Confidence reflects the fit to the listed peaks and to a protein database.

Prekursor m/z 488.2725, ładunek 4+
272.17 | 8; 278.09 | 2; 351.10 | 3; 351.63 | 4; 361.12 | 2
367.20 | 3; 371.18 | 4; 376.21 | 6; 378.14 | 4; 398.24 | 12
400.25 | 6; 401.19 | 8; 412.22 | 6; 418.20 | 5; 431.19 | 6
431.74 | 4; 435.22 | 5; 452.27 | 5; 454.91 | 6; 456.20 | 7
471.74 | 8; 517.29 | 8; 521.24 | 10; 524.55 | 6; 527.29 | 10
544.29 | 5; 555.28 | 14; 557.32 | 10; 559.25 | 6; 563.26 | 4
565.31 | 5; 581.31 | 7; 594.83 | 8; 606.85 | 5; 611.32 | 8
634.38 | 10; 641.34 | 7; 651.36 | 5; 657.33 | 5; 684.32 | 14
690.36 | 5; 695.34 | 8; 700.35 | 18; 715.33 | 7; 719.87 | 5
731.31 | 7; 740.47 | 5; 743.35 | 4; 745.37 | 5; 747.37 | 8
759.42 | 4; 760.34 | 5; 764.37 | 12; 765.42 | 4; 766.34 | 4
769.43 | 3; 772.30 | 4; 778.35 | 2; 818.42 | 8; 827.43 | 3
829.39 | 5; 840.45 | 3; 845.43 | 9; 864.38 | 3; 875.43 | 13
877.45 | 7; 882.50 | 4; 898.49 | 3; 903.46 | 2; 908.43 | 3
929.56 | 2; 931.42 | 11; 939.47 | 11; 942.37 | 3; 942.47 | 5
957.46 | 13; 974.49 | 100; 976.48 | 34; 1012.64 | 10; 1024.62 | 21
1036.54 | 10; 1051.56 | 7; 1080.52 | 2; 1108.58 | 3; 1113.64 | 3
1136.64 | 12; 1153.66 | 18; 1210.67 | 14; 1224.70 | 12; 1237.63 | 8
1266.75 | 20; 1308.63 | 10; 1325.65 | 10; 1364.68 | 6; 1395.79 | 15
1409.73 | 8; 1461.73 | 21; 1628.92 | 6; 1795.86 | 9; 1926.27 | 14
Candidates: {"RPTAEELEQRNILKPR": "90%"}
Modified residues: none
Chemical formula: C83H144N28O26
Monoisotopic mass: 1949.0807 Da
Precursor mass error: -10.1 ppm
Bonds covered: 7 of 15
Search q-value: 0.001
Organism: Rattus norvegicus
Order not fixed by the main ion series: R1-E5, Q9-R10, N11-L13, P15-R16
What each peak is:
272.17 → y2
400.25 → y3
740.47 → y6
1024.62 → y8
1153.66 → y9
1266.75 → y10
1395.79 → y11
555.28 → b5
684.32 → b6
1136.64 → y9-NH3
840.45 → y14-NH3 2+
908.43 → b8-H2O
527.29 → a5

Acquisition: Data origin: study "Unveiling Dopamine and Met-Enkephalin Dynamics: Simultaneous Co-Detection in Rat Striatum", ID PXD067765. Source organism: Rattus norvegicus. The sample: material: striatal slice releasate; extract: C18 microbead capture. No digest: the peptides were measured without adding a protease. The spectra were recorded on timsTOF Pro 2.